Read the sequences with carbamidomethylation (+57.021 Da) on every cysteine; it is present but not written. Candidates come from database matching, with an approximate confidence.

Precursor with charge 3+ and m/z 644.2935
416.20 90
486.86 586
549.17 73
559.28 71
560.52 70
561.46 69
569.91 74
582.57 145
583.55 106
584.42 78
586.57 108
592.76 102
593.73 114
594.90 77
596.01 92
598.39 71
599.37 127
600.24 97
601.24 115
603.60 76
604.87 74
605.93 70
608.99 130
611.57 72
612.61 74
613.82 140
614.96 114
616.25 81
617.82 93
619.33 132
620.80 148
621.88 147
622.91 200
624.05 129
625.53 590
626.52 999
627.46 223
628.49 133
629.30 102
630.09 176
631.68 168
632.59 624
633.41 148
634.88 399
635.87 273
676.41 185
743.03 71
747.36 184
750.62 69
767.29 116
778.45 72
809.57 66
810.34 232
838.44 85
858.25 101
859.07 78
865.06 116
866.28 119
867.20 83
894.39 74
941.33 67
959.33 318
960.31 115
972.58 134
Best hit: SGACEEHSTPQAGEVMLK
Chance of being right: 90%
Calculated mass: 1929.8561 Da
Precursor mass error: +1.3 ppm
Intensity explained: 20%
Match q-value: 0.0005
Order taken from the database: S1-C4, E5-S8, P10-Q11, E14-K18
What each peak is:
416.20 90 n/a
486.86 586 y9^2
549.17 73 n/a
559.28 71 n/a
560.52 70 n/a
561.46 69 n/a
569.91 74 n/a
582.57 145 n/a
583.55 106 n/a
584.42 78 n/a
586.57 108 n/a
592.76 102 b11^2
593.73 114 n/a
594.90 77 n/a
596.01 92 n/a
598.39 71 n/a
599.37 127 n/a
600.24 97 n/a
601.24 115 n/a
603.60 76 n/a
604.87 74 n/a
605.93 70 n/a
608.99 130 n/a
611.57 72 n/a
612.61 74 n/a
613.82 140 n/a
614.96 114 n/a
616.25 81 n/a
617.82 93 n/a
619.33 132 y5
620.80 148 n/a
621.88 147 n/a
622.91 200 n/a
624.05 129 n/a
625.53 590 n/a
626.52 999 n/a
627.46 223 n/a
628.49 133 n/a
629.30 102 n/a
630.09 176 n/a
631.68 168 n/a
632.59 624 n/a
633.41 148 n/a
634.88 399 n/a
635.87 273 n/a
676.41 185 y6
743.03 71 n/a
747.36 184 y7
750.62 69 n/a
767.29 116 n/a
778.45 72 y14^2
809.57 66 n/a
810.34 232 n/a
838.44 85 n/a
858.25 101 b8
859.07 78 n/a
865.06 116 n/a
866.28 119 n/a
867.20 83 n/a
894.39 74 n/a
941.33 67 b9-H2O
959.33 318 b9
960.31 115 b9 M+1
972.58 134 y9

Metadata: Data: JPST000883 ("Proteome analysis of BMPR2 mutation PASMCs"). The biological source of the sample is Mus musculus. Sample details: material: pulmonary artery smooth muscle cells; treatment: hypoxia. Proteolytic enzyme: trypsin. The instrument in this experiment was Orbitrap Fusion ETD. Fragment m/z values are accurate only to about 0.5.